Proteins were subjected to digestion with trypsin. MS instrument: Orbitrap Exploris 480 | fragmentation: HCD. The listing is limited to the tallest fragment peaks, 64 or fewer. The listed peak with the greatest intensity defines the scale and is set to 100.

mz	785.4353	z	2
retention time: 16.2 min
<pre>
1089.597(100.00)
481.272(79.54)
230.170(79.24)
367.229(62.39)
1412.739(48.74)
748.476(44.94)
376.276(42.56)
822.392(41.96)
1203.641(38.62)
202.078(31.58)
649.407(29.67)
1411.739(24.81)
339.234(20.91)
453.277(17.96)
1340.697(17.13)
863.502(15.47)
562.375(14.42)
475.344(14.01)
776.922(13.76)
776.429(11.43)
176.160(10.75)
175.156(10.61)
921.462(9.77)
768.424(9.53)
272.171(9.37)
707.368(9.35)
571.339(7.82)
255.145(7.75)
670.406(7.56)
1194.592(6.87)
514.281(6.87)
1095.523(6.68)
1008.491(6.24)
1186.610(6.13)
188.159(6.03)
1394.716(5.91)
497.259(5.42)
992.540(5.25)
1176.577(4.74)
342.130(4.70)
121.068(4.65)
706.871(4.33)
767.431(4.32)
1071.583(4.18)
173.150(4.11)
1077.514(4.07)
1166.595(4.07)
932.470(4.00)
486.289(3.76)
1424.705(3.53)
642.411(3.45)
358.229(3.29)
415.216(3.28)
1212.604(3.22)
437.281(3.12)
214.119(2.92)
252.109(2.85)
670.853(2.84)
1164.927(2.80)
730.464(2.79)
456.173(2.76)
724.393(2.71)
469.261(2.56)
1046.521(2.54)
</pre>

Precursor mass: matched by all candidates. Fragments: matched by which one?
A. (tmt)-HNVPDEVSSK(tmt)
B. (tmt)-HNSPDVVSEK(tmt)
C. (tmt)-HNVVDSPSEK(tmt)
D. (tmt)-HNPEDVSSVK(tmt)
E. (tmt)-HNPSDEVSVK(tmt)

D, which is (tmt)-HNPEDVSSVK(tmt). Ion matches (b and y): 8 for A, 6 for B, 7 for C, 17 for D and 11 for E.

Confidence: 99%
Fragment ions:
1089.597 → y8
481.272 → b2
230.170 → tag ion
367.229 → b1
748.476 → y5
376.276 → y1
822.392 → b5
1203.641 → y9
649.407 → y4
339.234 → a1
453.277 → a2
863.502 → y6
562.375 → y3
475.344 → y2
776.922 → p-NH3(2+)
776.429 → p-H2O(2+)
921.462 → b6
707.368 → b4
1194.592 → b9
1095.523 → b8
1008.491 → b7
1186.610 → y9-NH3
992.540 → y7
1176.577 → b9-H2O
342.130 → int(PED)
1071.583 → y8-H2O
1077.514 → b8-H2O
1166.595 → a9
730.464 → y5-H2O
456.173 → int(NPED)